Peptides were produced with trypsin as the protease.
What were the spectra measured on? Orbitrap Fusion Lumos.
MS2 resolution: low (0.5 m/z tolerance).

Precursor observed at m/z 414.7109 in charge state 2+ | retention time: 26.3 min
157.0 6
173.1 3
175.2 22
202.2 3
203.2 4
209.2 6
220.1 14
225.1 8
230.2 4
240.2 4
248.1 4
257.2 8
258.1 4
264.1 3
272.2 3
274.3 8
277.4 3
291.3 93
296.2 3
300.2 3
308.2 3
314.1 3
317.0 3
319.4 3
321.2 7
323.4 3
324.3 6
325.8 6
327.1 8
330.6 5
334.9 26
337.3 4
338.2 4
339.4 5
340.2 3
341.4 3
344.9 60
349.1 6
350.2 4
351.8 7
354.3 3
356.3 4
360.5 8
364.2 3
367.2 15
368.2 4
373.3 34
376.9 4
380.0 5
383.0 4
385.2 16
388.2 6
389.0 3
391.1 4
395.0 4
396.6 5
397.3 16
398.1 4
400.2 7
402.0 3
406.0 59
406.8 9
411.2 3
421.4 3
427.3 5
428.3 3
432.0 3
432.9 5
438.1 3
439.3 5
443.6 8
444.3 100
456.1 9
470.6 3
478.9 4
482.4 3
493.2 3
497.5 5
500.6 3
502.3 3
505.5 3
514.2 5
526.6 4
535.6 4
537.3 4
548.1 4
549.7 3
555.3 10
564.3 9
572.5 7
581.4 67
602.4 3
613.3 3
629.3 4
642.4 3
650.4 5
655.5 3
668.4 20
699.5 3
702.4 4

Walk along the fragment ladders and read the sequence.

Converting the precursor at m/z 414.7109 (2+) to neutral mass gives 827.407 Da.

y series, read from the C-terminus, beginning at water plus a proton (19.018):
y1 175.2: +156.2 = R
y2 274.3: +99.1 = V
y3 373.3: +99.0 = V
y4 444.3: +71.0 = A
y5 581.4: +137.1 = H
y6 668.4: +87.0 = S
End of the y ladder to MH+: 160.0 = C(+57.02)

b series read N-terminus first; origin at a proton (1.007):
b2 248.1: +247.1 = a mass that would fit C(+57.02) + S
b3 385.2: +137.1 = H
b4 456.1: +70.9 = A
b5 555.3: +99.2 = V
MH+ minus water minus the last b ion: 255.1 = a mass that would fit R + V

Spectrum assigned to C(+57.02)SHAVVR (calc. 827.407 Da).

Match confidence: very strong
Assignments: 175.2 = y1+ | 220.1 = a2+ | 248.1 = b2+ | 274.3 = y2+ | 291.3 = y5++ | 334.9 = y6++ | 367.2 = b3-H2O+ | 368.2 = b3-H2O+ isotope | 373.3 = y3+ | 385.2 = b3+ | 406.0 = precursor-H2O++ | 444.3 = y4+ | 456.1 = b4+ | 537.3 = b5-H2O+ | 555.3 = b5+ | 564.3 = y5-NH3+ | 581.4 = y5+ | 650.4 = y6-H2O+ | 668.4 = y6+